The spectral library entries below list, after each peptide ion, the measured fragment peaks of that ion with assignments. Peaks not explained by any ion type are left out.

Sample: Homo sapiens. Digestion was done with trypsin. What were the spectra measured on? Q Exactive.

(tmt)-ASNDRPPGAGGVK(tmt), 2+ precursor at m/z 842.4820
230.170 [86] = intact tag
273.213 [15] = a1
301.207 [16] = b1
376.276 [51] = y1
388.241 [4] = b2
456.279 [6] = y8++
502.284 [5] = b3
532.363 [4] = y3
589.386 [13] = y4
617.307 [48] = b4
717.450 [9] = y6
745.413 [3] = a5
756.391 [19] = b5-NH3
773.414 [25] = b5
814.500 [22] = y7
833.475 [16] = parent-H2O++
911.552 [73] = y8
1050.621 [12] = y9-NH3
1067.653 [100] = y9
1383.763 [9] = y12
Estimated confidence: 0.99

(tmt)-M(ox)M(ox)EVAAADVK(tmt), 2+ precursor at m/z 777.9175
230.170 [100] = intact tag
376.275 [57] = y1
475.344 [71] = y2
589.282 [14] = b3-CH4SO
590.372 [13] = y3
661.409 [16] = y4
732.445 [17] = y5
803.480 [18] = y6
902.544 [9] = y7
1114.630 [12] = y9-CH4SO
Estimated confidence: 0.99

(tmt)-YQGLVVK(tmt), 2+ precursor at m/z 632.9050
136.076 [4] = imm. Y
186.087 [3] = int(QG)
230.170 [100] = intact tag
270.181 [2] = int(GLV)
299.171 [6] = int(QGL)
365.239 [16] = a1
376.276 [35] = y1
393.233 [21] = b1
398.240 [3] = int(QGLV)
475.344 [22] = y2
493.297 [5] = a2
521.292 [15] = b2
550.315 [2] = a3
574.413 [14] = y3
578.314 [22] = b3
624.393 [2] = parent-NH3++
663.403 [18] = a4
687.497 [4] = y4
691.398 [35] = b4
744.518 [14] = y5
762.471 [5] = a5
790.468 [26] = b5
855.552 [5] = y6-NH3
872.578 [8] = y6
889.535 [10] = b6
Estimated confidence: 0.99